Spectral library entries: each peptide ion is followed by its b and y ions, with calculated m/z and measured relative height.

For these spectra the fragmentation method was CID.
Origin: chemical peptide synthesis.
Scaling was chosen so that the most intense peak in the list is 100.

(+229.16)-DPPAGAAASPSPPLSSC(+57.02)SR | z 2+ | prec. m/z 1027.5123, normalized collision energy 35
BEGIN PEAKS
345.20 : 44 <b1>
509.21 : 1 <y4>
596.25 : 4 <y5>
610.34 : 4 <b4>
623.30 : 7 <y12++>
667.36 : 4 <b5>
709.33 : 1 <y6>
738.40 : 7 <b6>
806.38 : 6 <y7>
809.44 : 9 <b7>
855.42 : 100 <y18++>
880.47 : 12 <b8>
903.44 : 21 <y8>
967.50 : 21 <b9>
990.47 : 4 <y9>
1087.52 : 37 <y10>
1151.59 : 13 <b11>
1174.55 : 20 <y11>
1245.59 : 10 <y12>
1248.64 : 1 <b12>
1316.63 : 11 <y13>
1387.66 : 4 <y14>
1444.68 : 8 <y15>
1458.78 : 1 <b14>
1515.72 : 4 <y16>
1612.77 : 5 <y17>
1709.83 : 71 <y18>
END PEAKS

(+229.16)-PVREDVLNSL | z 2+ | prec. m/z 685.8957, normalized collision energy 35
BEGIN PEAKS
219.13 : 2 <y2>
333.18 : 2 <y3>
413.73 : 71 <b5++>
426.29 : 5 <b2>
446.26 : 2 <y4>
463.27 : 16 <b6++>
473.25 : 1 <y8++>
519.81 : 22 <b7++>
545.33 : 3 <y5>
576.83 : 60 <b8++>
582.39 : 4 <b3>
620.35 : 100 <b9++>
660.36 : 2 <y6>
711.44 : 4 <b4>
826.46 : 22 <b5>
925.53 : 15 <b6>
945.50 : 4 <y8>
1038.61 : 20 <b7>
1044.57 : 1 <y9>
1152.66 : 9 <b8>
END PEAKS

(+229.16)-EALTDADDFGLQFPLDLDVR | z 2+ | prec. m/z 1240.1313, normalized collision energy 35
BEGIN PEAKS
359.21 : 2 <b1>
430.25 : 8 <b2>
502.30 : 10 <y4>
543.33 : 6 <b3>
617.33 : 3 <y5>
644.38 : 2 <b4>
710.39 : 2 <y12++>
759.41 : 23 <b5>
767.90 : 2 <y13++>
825.41 : 4 <y14++>
827.46 : 10 <y7>
830.45 : 4 <b6>
860.93 : 2 <y15++>
945.47 : 20 <b7>
968.97 : 5 <y17++>
974.53 : 9 <y8>
1025.51 : 2 <y18++>
1060.50 : 33 <b8>
1061.03 : 8 <y19++>
1102.59 : 7 <y9>
1207.57 : 100 <b9>
1215.67 : 18 <y10>
1264.59 : 5 <b10>
1272.69 : 9 <y11>
1377.67 : 4 <b11>
1419.76 : 28 <y12>
1505.73 : 14 <b12>
1534.79 : 19 <y13>
1649.82 : 5 <y14>
1652.80 : 12 <b13>
1720.85 : 21 <y15>
1862.94 : 1 <b15>
1936.93 : 4 <y17>
1977.96 : 14 <b16>
END PEAKS

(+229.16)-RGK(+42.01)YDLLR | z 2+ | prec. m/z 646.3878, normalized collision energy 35
BEGIN PEAKS
288.20 : 25 <y2>
386.27 : 7 <b1>
388.73 : 1 <b4++>
401.29 : 80 <y3>
443.29 : 1 <b2>
446.25 : 30 <b5++>
502.79 : 9 <b6++>
516.31 : 4 <y4>
559.33 : 17 <b7++>
613.40 : 14 <b3>
679.38 : 2 <y5>
776.46 : 6 <b4>
849.48 : 2 <y6>
891.49 : 100 <b5>
906.50 : 20 <y7>
1004.57 : 23 <b6>
1117.66 : 25 <b7>
END PEAKS

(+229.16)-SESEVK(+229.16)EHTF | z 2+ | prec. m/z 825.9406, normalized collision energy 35
BEGIN PEAKS
267.13 : 1 <y2>
317.20 : 5 <b1>
404.19 : 3 <y3>
446.24 : 14 <b2>
533.24 : 5 <y4>
559.81 : 15 <y7++>
624.35 : 42 <b7++>
662.32 : 19 <b4>
667.84 : 1 <y9++>
692.88 : 100 <b8++>
743.40 : 47 <b9++>
761.39 : 19 <b5>
890.49 : 14 <y5>
989.56 : 14 <y6>
1118.60 : 13 <y7>
1205.64 : 15 <y8>
1247.69 : 15 <b7>
1334.68 : 3 <y9>
END PEAKS

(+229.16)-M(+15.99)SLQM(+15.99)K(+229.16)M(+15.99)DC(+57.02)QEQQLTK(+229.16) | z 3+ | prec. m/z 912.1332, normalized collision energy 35
BEGIN PEAKS
376.28 : 7 <y1>
477.32 : 7 <y2>
590.41 : 7 <y3>
705.38 : 7 <b4>
736.37 : 21 <b8++>
816.39 : 7 <b9++>
846.52 : 14 <y5>
852.42 : 7 <b5>
880.42 : 100 <b10++>
944.94 : 7 <b11++>
1008.97 : 7 <b12++>
1263.66 : 21 <y8>
END PEAKS

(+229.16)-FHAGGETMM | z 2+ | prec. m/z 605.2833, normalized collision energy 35
BEGIN PEAKS
281.10 : 5 <y2>
321.68 : 1 <b4++>
350.19 : 3 <b5++>
377.24 : 3 <b1>
382.15 : 3 <y3>
414.71 : 21 <b6++>
417.17 : 45 <y8++>
465.24 : 100 <b7++>
511.19 : 1 <y4>
514.30 : 12 <b2>
530.76 : 36 <b8++>
568.21 : 3 <y5>
585.33 : 10 <b3>
642.36 : 5 <b4>
696.27 : 4 <y7>
699.38 : 3 <b5>
828.42 : 18 <b6>
833.33 : 3 <y8>
929.47 : 9 <b7>
1060.51 : 1 <b8>
END PEAKS

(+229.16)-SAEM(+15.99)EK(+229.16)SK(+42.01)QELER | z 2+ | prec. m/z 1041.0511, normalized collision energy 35
BEGIN PEAKS
304.16 : 2 <y2>
317.20 : 4 <b1>
388.24 : 6 <b2>
417.25 : 25 <y3>
517.28 : 28 <b3>
546.29 : 12 <y4>
644.87 : 24 <y8++>
664.32 : 4 <b4>
674.35 : 14 <y5>
704.38 : 2 <b8++>
709.40 : 10 <y9++>
782.91 : 22 <y10++>
793.36 : 20 <b5>
832.93 : 6 <b10++>
844.45 : 21 <y6>
847.44 : 7 <y11++>
882.95 : 12 <y12++>
889.47 : 12 <b11++>
931.48 : 100 <y7>
954.00 : 34 <b12++>
1150.62 : 9 <b6>
1237.65 : 5 <b7>
1288.74 : 46 <y8>
1407.76 : 6 <b8>
1417.78 : 8 <y9>
1535.81 : 5 <b9>
1564.82 : 10 <y10>
1664.86 : 11 <b10>
1693.86 : 3 <y11>
1764.90 : 2 <y12>
1777.94 : 3 <b11>
1906.98 : 21 <b12>
END PEAKS

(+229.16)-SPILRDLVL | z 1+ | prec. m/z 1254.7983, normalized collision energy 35
BEGIN PEAKS
527.34 : 12 <b3>
615.38 : 4 <y5>
640.42 : 16 <b4>
728.47 : 4 <y6>
796.52 : 24 <b5>
841.55 : 2 <y7>
911.55 : 66 <b6>
938.60 : 22 <y8>
1024.64 : 21 <b7>
1123.70 : 100 <b8>
END PEAKS

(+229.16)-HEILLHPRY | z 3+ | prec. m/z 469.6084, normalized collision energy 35
BEGIN PEAKS
182.08 : 20 <y1>
184.12 : 1 <b1++>
248.64 : 11 <b2++>
286.65 : 29 <y4++>
305.18 : 28 <b3++>
338.18 : 5 <y2>
343.19 : 17 <y5++>
361.72 : 52 <b4++>
367.23 : 13 <b1>
399.73 : 22 <y6++>
418.27 : 10 <b5++>
435.24 : 100 <y3>
456.28 : 29 <y7++>
486.80 : 25 <b6++>
496.27 : 34 <b2>
520.80 : 2 <y8++>
535.32 : 1 <b7++>
572.29 : 73 <y4>
609.36 : 46 <b3>
613.37 : 4 <b8++>
685.38 : 37 <y5>
722.44 : 39 <b4>
798.46 : 13 <y6>
835.52 : 35 <b5>
END PEAKS

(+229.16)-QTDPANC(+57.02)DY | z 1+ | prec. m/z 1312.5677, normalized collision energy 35
BEGIN PEAKS
459.28 : 4 <b2>
574.30 : 100 <b3>
739.27 : 13 <y6>
742.39 : 7 <b5>
854.30 : 1 <y7>
856.44 : 11 <b6>
955.35 : 1 <y8>
1016.47 : 7 <b7>
1131.49 : 61 <b8>
END PEAKS

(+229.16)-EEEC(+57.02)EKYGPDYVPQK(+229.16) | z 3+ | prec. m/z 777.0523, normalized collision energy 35
BEGIN PEAKS
301.20 : 3 <y3++>
359.21 : 7 <b1>
376.28 : 20 <y1>
432.26 : 2 <y5++>
488.26 : 3 <b2>
489.78 : 5 <y6++>
504.33 : 5 <y2>
517.74 : 8 <b6++>
538.30 : 2 <y7++>
599.27 : 14 <b7++>
601.39 : 100 <y3>
617.30 : 8 <b3>
627.78 : 17 <b8++>
648.35 : 3 <y9++>
676.31 : 7 <b9++>
700.46 : 15 <y4>
712.39 : 15 <y10++>
733.82 : 39 <b10++>
815.35 : 8 <b11++>
856.93 : 8 <y12++>
863.52 : 20 <y5>
864.88 : 31 <b12++>
906.37 : 22 <b5>
913.41 : 3 <b13++>
921.45 : 3 <y13++>
977.44 : 8 <b14++>
978.55 : 8 <y6>
985.97 : 5 <y14++>
1034.47 : 14 <b6>
1075.60 : 8 <y7>
1132.62 : 7 <y8>
1197.53 : 5 <b7>
1254.55 : 2 <b8>
1295.68 : 3 <y9>
END PEAKS

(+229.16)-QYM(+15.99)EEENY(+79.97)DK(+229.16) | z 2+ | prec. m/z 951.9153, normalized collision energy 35
BEGIN PEAKS
358.23 : 24 <b1>
376.28 : 100 <y1>
491.30 : 7 <y2>
521.29 : 20 <b2>
553.73 : 2 <y6++>
618.26 : 3 <y7++>
668.33 : 17 <b3>
691.77 : 2 <y8++>
734.33 : 25 <y3>
773.30 : 6 <y9++>
797.37 : 29 <b4>
848.38 : 40 <y4>
926.41 : 40 <b5>
1055.46 : 26 <b6>
1106.46 : 17 <y6>
1169.50 : 9 <b7>
1235.50 : 4 <y7>
1382.54 : 14 <y8>
1412.53 : 10 <b8>
1527.55 : 84 <b9>
1545.60 : 23 <y9>
END PEAKS

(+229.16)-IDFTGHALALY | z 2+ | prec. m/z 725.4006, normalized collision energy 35
BEGIN PEAKS
343.25 : 1 <b1>
450.74 : 10 <b6++>
458.28 : 2 <b2>
486.26 : 26 <b7++>
542.80 : 32 <b8++>
578.32 : 100 <b9++>
605.35 : 1 <b3>
634.86 : 37 <b10++>
706.40 : 1 <b4>
763.42 : 3 <b5>
900.48 : 3 <b6>
971.51 : 2 <b7>
1084.60 : 1 <b8>
END PEAKS